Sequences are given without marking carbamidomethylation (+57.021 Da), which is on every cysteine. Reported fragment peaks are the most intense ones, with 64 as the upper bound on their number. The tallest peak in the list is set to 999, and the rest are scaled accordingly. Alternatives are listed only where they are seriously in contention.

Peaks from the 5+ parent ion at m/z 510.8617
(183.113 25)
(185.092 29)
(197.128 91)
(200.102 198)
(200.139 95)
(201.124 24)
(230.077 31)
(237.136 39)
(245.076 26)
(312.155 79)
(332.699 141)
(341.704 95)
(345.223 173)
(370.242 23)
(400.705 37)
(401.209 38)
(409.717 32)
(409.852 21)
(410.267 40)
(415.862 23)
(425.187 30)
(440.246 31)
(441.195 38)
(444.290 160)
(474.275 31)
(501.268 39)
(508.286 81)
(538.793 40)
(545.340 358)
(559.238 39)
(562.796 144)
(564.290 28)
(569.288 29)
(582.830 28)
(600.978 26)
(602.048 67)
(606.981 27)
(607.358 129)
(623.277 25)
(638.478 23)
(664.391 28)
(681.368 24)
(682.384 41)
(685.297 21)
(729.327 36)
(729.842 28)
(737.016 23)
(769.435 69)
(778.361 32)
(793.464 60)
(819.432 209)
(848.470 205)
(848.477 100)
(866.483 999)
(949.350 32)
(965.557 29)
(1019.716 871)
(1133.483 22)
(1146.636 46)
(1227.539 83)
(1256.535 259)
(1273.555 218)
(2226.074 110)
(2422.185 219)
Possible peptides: no reliable match
Measured neutral mass: 2549.272 Da

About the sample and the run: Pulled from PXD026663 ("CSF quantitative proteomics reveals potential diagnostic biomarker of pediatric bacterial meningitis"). The specimen is from Homo sapiens. Sample details: material: cerebrospinal fluid. The digest was prepared with trypsin. Instrument: Q Exactive. Where isotope peaks gave a fragment's charge, it was converted to its singly charged m/z.